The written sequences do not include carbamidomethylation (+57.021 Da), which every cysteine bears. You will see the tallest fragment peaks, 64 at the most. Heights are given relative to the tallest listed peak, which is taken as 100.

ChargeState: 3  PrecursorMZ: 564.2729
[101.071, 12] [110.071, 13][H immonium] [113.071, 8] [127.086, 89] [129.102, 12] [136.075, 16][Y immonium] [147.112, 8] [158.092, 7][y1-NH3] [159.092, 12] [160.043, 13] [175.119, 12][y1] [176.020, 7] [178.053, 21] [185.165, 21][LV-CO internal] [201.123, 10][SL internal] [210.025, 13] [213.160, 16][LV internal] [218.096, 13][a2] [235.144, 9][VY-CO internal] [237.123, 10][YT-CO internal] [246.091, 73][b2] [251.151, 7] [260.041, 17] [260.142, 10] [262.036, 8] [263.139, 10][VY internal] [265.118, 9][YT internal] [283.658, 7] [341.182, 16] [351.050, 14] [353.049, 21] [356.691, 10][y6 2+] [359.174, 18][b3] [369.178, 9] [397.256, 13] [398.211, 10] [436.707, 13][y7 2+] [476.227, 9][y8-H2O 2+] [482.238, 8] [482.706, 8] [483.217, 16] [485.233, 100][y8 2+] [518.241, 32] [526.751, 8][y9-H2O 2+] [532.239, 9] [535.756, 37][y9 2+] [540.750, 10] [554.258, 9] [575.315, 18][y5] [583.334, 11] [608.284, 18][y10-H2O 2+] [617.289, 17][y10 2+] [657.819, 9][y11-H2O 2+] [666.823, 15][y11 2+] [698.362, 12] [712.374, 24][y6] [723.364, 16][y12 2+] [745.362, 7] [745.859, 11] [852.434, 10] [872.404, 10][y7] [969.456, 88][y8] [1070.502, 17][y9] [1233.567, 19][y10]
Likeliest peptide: [Carbamyl]-AMLVYTPCHSLAER
Conf.: more likely than not
Alternatives: none

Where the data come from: Taxon: Mus musculus. Protein cleavage by trypsin. The instrument was Orbitrap Eclipse, and the fragmentation method was HCD.